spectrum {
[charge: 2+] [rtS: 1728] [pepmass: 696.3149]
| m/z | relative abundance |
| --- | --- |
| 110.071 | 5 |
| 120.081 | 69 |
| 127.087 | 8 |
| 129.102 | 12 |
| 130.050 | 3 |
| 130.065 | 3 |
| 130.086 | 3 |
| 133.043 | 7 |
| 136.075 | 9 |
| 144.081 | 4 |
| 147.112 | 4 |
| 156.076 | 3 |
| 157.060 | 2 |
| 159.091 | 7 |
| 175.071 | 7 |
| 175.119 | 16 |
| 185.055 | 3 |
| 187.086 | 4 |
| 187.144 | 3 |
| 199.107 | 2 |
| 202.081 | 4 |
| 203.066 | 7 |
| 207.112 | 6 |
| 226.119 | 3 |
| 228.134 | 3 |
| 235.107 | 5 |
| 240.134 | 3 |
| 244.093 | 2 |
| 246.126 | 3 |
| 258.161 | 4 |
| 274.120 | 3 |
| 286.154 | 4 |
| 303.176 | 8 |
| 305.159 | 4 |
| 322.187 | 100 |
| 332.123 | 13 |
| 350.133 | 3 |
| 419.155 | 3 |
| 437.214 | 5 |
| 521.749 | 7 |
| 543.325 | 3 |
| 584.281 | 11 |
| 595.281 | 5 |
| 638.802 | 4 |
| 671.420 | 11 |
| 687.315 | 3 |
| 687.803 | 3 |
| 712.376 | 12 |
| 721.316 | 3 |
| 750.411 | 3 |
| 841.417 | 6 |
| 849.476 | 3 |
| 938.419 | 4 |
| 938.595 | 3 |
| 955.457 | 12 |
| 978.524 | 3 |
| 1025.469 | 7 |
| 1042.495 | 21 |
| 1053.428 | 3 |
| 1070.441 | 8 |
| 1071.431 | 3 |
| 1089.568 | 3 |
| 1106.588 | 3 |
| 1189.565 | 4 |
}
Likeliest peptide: DSFSNEKFDFR
Conf.: almost certain, 99%
Runners-up: none in contention
Formula: C62H86N16O21
Monoisotopic mass: 1390.6153 Da
Share of listed intensity explained: 69%
Bonds covered: 10 of 10
Protein: Attractin (ATRN, O75882)
Residues: 1236-1246
Protein's organism: Homo sapiens
Measured neutral mass: 1390.615 Da
Explained peaks: 120.081 F immonium; 175.071 a(2); 175.119 y(1); 185.055 b(2)-H2O; 202.081 int SN; 203.066 b(2); 207.112 int SF-CO; 235.107 int SF; 244.093 int NE; 305.159 y(2)-NH3; 322.187 y(2); 332.123 b(3)-H2O; 350.133 b(3); 419.155 b(4)-H2O; 437.214 y(3); 521.749 y(8)++; 584.281 y(4); 595.281 y(9)++; 638.802 y(10)++; 687.803 parent-NH3++; 712.376 y(5); 841.417 y(6); 955.457 y(7); 1025.469 y(8)-NH3; 1042.495 y(8); 1070.441 b(9); 1189.565 y(9)

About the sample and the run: The origin of the sample is Homo sapiens. Recorded for this sample: material: urine; clinical group: healthy; extract: protein fraction (ultrafiltration retentate, digested); fraction: fraction 6; method: LC-MS/MS, Q Exactive. Fragmentation used: HCD.